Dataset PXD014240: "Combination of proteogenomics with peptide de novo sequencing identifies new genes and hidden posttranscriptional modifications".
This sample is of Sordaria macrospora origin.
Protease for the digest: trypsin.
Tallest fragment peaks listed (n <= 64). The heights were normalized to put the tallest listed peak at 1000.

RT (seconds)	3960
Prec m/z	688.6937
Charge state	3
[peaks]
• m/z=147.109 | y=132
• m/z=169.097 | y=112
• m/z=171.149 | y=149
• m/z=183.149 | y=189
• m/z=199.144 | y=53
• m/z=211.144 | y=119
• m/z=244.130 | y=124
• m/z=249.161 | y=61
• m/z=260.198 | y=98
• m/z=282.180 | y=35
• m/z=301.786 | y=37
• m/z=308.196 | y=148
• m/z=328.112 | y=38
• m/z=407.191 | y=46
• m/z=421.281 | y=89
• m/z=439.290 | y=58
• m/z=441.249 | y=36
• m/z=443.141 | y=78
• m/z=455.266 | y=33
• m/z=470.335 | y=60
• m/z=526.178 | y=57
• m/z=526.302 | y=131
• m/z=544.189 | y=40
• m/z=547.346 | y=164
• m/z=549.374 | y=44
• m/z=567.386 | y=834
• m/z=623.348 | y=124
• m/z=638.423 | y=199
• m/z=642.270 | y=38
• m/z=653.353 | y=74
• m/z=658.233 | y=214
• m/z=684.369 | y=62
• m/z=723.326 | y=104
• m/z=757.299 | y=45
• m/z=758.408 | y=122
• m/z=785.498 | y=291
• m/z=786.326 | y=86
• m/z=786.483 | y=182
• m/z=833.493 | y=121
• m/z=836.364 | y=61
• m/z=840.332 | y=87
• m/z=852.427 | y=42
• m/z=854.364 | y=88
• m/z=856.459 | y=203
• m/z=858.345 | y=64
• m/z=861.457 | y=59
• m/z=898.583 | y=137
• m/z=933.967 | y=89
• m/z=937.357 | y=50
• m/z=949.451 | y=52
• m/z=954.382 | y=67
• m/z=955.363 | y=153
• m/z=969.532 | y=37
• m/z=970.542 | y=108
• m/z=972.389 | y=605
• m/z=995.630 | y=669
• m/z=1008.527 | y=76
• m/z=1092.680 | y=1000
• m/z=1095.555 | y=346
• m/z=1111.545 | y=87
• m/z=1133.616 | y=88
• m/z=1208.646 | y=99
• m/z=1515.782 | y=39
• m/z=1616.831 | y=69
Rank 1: GEKPDDDTNPPIFAPPILK, 0.99
Molecular formula: C94H146N22O30
Calculated monoisotopic mass: 2063.0575 Da
Error: +0.8 ppm
Intensity explained: 62%
Bond coverage: 11 of 18
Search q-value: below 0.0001
Protein: Glutathione S-transferase (SMACR_12864, A0A8S8ZIX0)
Location: 132-150
Observed mass: 2063.059 Da
Order taken from the database: G1-D6, P16-I17, L18-K19
Matched peaks:
* 169.097 = int AP
* 183.149 = int PI-CO
* 211.144 = int PI
* 260.198 = y2
* 308.196 = int PPI
* 328.112 = int PDD
* 421.281 = int PPIL
* 443.141 = int PDDD
* 455.266 = int PPIF
* 470.335 = y4
* 526.302 = int PPIFA
* 544.189 = int PDDDT
* 567.386 = y5
* 638.423 = y6
* 642.270 = b6
* 658.233 = int PDDDTN
* 757.299 = b7
* 785.498 = y7
* 840.332 = b8-H2O
* 858.345 = b8
* 898.583 = y8
* 954.382 = b9-H2O
* 955.363 = b9-NH3
* 972.389 = b9
* 995.630 = y9
* 1092.680 = y10
Likely co-fragmented peptide: SGVYIATGSVFFK (2+), giving b3 244.130, b4 407.191, y3 441.249, y6 684.369, y8 856.459